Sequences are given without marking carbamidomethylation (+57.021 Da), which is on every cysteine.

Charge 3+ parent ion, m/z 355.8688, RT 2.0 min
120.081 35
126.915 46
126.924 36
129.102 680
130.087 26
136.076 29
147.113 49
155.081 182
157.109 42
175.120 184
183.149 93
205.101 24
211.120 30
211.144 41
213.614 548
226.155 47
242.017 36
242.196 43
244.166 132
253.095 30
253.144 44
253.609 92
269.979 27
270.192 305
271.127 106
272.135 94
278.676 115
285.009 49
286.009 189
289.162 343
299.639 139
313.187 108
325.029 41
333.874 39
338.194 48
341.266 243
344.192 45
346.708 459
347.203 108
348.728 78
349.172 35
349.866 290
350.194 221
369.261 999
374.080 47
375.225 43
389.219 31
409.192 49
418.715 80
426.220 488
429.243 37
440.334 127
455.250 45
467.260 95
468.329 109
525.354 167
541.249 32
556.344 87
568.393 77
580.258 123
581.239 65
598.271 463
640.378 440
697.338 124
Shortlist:
1) RIVVGDHNR, probability 99%
Mods: none; Formula: C44H76N18O13; Precursor error: +0.6 ppm; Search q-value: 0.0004; Organism: Stylophora pistillata; Cleavage: one end was not made by the enzyme
Annotated peaks:
m/z 175.120: y1
m/z 289.162: y2
m/z 426.220: y3
m/z 213.614: y3^2
m/z 541.249: y4
m/z 271.127: y4^2
m/z 598.271: y5
m/z 299.639: y5^2
m/z 697.338: y6
m/z 349.172: y6^2
m/z 455.250: y8^2
m/z 270.192: b2
m/z 369.261: b3
m/z 468.329: b4
m/z 525.354: b5
m/z 640.378: b6
m/z 389.219: b7^2
m/z 157.109: y1-H2O
m/z 272.135: y2-NH3
m/z 409.192: y3-NH3
m/z 205.101: y3-NH3^2
m/z 580.258: y5-H2O
m/z 581.239: y5-NH3
m/z 226.155: b4-NH3^2
m/z 242.196: a2
m/z 341.266: a3
m/z 440.334: a4
m/z 349.866: precursor-H2O^3
m/z 350.194: precursor-NH3^3
m/z 253.095: int(DH)

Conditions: Proteins were cut into peptides with trypsin. Fragmentation was done with HCD.